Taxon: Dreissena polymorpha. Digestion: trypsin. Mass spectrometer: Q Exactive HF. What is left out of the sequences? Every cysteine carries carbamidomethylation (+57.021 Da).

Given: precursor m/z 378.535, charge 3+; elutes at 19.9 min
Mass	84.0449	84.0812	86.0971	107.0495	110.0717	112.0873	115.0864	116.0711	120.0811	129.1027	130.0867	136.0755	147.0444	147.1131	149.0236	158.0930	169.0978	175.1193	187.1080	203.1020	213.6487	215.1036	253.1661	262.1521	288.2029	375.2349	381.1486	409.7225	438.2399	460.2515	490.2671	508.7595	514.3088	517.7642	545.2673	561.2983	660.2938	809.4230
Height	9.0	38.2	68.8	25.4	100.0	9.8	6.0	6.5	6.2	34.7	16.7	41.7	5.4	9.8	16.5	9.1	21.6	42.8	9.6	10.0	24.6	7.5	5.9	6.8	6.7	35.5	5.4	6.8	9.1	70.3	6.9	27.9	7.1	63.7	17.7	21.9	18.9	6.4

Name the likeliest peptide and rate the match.
1) VDTTRADISR (0.99)

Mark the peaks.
{"y_8^2": 460.2515, "immonium L/I": 86.0971, "y_9^2": 517.7642, "y_1": 175.1193, "y_3": 375.2349, "y_9-H2O^2": 508.7595, "y_5": 561.2983, "int. TT": 203.1020, "immonium R-NH3": 112.0873, "a_2": 187.1080, "y_1-NH3": 158.0930, "b_2": 215.1036, "y_4": 490.2671, "y_7^2": 409.7225, "y_2": 262.1521}